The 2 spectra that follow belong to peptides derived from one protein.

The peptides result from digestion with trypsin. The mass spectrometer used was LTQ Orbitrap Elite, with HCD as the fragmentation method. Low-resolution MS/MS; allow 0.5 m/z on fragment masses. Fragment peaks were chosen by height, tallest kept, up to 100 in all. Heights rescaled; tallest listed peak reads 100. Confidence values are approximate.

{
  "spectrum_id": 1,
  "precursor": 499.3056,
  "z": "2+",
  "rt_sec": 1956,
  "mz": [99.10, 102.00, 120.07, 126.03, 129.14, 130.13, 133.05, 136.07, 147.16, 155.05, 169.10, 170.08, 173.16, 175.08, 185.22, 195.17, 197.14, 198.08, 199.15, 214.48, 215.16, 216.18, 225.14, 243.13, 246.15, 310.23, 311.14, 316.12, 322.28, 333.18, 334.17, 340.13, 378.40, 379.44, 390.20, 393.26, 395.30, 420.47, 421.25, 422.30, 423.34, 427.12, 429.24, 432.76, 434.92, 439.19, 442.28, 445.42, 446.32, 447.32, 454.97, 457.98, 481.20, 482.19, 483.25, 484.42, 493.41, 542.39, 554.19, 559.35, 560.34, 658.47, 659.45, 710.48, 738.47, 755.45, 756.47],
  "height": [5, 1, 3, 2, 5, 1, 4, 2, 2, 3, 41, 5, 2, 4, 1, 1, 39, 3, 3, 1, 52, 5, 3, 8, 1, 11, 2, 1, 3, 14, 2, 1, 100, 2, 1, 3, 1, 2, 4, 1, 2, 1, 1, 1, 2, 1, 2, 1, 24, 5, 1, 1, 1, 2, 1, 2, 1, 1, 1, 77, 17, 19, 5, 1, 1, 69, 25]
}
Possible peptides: {"EIPVLISAR": "confident"}
Fragment matches: [(175.08, "y1+"), (215.16, "a2+"), (225.14, "b2-H2O+"), (243.13, "b2+"), (322.28, "b3-H2O+"), (333.18, "y3+"), (378.40, "y7++"), (421.25, "b4-H2O+"), (422.30, "b4-H2O+ M+1"), (446.32, "y4+"), (447.32, "y4+ M+1"), (559.35, "y5+"), (560.34, "y5+ M+1"), (658.47, "y6+"), (659.45, "y6+ M+1"), (755.45, "y7+"), (756.47, "y7+ M+1")]

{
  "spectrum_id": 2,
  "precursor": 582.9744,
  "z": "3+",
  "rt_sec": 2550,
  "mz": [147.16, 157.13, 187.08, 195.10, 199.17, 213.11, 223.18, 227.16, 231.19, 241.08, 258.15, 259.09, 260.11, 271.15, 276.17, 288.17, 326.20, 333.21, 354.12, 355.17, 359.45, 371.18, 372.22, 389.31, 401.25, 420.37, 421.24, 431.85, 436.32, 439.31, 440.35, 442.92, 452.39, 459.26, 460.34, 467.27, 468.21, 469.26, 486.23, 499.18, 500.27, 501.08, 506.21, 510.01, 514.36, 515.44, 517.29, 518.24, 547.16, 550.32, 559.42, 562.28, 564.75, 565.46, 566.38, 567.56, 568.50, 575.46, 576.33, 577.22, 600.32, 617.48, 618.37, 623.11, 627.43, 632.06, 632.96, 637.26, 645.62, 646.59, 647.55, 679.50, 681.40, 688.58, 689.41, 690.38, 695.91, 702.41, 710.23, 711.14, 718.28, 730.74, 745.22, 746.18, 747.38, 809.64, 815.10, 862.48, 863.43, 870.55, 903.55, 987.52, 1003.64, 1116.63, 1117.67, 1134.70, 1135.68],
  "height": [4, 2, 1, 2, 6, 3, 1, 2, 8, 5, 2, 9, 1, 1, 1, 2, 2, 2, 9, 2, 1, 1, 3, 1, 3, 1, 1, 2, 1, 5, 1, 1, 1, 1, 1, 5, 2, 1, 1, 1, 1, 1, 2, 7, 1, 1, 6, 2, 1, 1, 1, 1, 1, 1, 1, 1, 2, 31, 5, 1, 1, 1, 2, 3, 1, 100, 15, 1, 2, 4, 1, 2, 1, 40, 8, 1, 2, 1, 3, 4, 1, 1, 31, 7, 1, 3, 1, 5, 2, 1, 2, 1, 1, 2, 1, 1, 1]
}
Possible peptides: {"EELILMRPFTPSGEK": "confident"}
Fragment matches: [(147.16, "y1+"), (231.19, "a2+"), (241.08, "b2-H2O+"), (259.09, "b2+"), (354.12, "b3-H2O+"), (355.17, "b3-H2O+ M+1"), (372.22, "b3+"), (467.27, "b4-H2O+"), (468.21, "b4-H2O+ M+1"), (510.01, "y9++"), (517.29, "y5+"), (518.24, "y5+ M+1"), (575.46, "y10++"), (632.06, "y11++"), (679.50, "y12-H2O++"), (688.58, "y12++"), (745.22, "y13++"), (809.64, "y14++"), (862.48, "y8+"), (863.43, "y8+ M+1")]

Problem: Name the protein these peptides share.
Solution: Uncharacterized protein (Ccel_0698, B8I7S0, Ruminiclostridium cellulolyticum).

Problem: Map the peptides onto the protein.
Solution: EIPVLISAR (405-413), EELILMRPFTPSGEK (742-756).

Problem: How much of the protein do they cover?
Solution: Covered: 24 of 945 residues = 3%.